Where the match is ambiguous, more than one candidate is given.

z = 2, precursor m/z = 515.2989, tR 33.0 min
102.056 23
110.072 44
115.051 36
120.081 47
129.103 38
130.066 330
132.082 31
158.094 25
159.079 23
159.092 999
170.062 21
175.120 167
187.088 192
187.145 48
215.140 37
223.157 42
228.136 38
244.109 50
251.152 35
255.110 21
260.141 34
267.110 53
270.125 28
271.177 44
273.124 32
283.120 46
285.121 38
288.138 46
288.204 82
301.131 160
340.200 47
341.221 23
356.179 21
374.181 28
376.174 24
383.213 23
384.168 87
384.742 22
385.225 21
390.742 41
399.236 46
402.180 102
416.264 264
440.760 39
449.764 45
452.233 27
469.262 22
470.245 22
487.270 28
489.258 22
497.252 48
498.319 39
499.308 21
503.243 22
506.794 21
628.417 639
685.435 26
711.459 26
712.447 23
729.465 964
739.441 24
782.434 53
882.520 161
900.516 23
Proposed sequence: GGWTLVQLR (0.99)
PTMs: none; Molecular formula: C47H76N14O12; Matched intensity: 70%; Neutral mass: 1028.583 Da; Order not shown by the fragments: L5-V6
What each peak is:
102.056 23 none
110.072 44 none
115.051 36 b2
120.081 47 none
129.103 38 none
130.066 330 none
132.082 31 none
158.094 25 y1-NH3
159.079 23 none
159.092 999 imm(W)
170.062 21 none
175.120 167 y1
187.088 192 none
187.145 48 int(TL-CO)
215.140 37 int(TL)
223.157 42 none
228.136 38 int(VQ)
244.109 50 int(GW)
251.152 35 none
255.110 21 none
260.141 34 int(WT-CO)
267.110 53 none
270.125 28 int(WT-H2O)
271.177 44 y2-NH3
273.124 32 none
283.120 46 b3-H2O
285.121 38 none
288.138 46 int(WT)
288.204 82 y2
301.131 160 b3
340.200 47 none
341.221 23 int(LVQ)
356.179 21 none
374.181 28 none
376.174 24 none
383.213 23 none
384.168 87 b4-H2O
384.742 22 none
385.225 21 none
390.742 41 none
399.236 46 y3-NH3
402.180 102 b4
416.264 264 y3
440.760 39 none
449.764 45 y7-NH3²⁺
452.233 27 none
469.262 22 none
470.245 22 none
487.270 28 none
489.258 22 none
497.252 48 b5-H2O
498.319 39 none
499.308 21 none
503.243 22 none
506.794 21 none
628.417 639 y5
685.435 26 none
711.459 26 y6-H2O
712.447 23 none
729.465 964 y6
739.441 24 none
782.434 53 none
882.520 161 none
900.516 23 none

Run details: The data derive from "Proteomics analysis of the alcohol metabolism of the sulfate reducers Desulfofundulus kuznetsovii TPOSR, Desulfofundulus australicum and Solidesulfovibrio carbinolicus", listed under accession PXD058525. Sample details: material: cells; genotype: wild type; treatment: electron donor: methanol; dose: 20 mM; medium: sulfate basal medium with cobalt and vitamin B12; time: mid-exponential phase. Cleavage enzyme: trypsin. Instrument = Orbitrap Exploris 480; fragmentation = HCD.